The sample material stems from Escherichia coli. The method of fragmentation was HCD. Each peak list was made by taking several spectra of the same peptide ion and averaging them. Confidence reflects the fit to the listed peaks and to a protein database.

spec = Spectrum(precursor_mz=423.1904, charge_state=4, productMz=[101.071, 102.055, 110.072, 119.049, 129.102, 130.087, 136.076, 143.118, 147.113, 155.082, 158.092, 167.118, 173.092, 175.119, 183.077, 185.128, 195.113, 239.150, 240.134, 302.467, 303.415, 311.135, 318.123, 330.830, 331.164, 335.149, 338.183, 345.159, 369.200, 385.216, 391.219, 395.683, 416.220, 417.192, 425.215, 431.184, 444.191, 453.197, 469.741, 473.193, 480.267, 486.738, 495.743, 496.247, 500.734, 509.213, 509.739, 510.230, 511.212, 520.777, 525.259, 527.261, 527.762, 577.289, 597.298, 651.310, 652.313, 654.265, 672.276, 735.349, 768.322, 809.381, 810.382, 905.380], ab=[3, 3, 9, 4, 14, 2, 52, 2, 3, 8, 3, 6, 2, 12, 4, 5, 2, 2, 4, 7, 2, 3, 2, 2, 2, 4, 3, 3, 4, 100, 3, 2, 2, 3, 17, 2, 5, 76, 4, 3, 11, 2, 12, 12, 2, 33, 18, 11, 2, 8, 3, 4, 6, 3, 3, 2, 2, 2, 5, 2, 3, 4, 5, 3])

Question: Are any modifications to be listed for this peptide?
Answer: Yes, the peptide bears carbamidomethylation on C12.

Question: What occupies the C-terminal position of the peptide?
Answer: The residue is arginine (R).

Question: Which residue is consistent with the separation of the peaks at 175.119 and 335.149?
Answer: Gap of 160.030 observed, consistent with residue mass 160.031 for cysteine (C) with carbamidomethylation.

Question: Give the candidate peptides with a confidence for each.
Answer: HEREHTDIYSSC(cam)R [very strong, 99%]

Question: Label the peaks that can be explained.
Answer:
102.06: imm E
110.07: imm H
136.08: imm Y
158.09: y1-NH3
175.12: y1
302.47: b7(3+)
318.12: y2-NH3
335.15: y2
345.16: b5(2+)
395.68: b6(2+)
444.19: b7-H2O(2+)
453.20: b7(2+)
500.73: b8-H2O(2+)
509.21: y4
509.74: b8(2+)
654.27: y5-H2O
672.28: y5
905.38: b7

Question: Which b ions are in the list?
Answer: b5, b6, b7 and b8.

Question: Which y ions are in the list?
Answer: y1, y2, y4 and y5.

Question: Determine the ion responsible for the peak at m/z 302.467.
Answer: m/z 302.467 represents b7(3+), namely the first 7 residues (HEREHTD), charge 3+.